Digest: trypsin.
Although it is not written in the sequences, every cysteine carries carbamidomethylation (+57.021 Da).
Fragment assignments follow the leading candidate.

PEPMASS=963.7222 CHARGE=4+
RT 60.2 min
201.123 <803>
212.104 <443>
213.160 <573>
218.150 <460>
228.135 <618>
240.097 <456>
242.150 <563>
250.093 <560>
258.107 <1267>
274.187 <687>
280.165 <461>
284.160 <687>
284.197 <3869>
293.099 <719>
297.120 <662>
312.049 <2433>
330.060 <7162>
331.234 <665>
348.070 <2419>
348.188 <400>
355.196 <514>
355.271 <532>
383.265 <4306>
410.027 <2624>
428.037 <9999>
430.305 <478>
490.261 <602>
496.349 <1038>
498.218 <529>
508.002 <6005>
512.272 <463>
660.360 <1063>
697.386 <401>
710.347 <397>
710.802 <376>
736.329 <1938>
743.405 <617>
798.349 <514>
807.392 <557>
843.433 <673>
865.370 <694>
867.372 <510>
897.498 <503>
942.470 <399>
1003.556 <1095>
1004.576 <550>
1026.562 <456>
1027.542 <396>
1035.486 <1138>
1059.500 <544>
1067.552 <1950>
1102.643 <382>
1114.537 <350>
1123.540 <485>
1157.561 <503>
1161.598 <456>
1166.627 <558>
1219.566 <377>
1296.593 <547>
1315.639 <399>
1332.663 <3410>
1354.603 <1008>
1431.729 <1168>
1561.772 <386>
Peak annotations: 348.19 y(3); 736.33 y(7); 865.37 y(8); 1035.49 y(10); 1296.59 y(12); 697.39 b(7); 897.50 b(9); 1026.56 b(10)
Putative IDs: {"DGKPVTVTVELQQSNQTQVDSSTIFNGIEGAEMSNK": "60%"}
Another precursor seems to contribute: AVIVIVGDSTNEDLAVLAK (2+, m/z 964.04): 218.15 y(2); 284.20 b(3); 331.23 y(3); 383.27 b(4); 430.31 y(4); 496.35 b(5); 1332.66 y(13); 1431.73 y(14)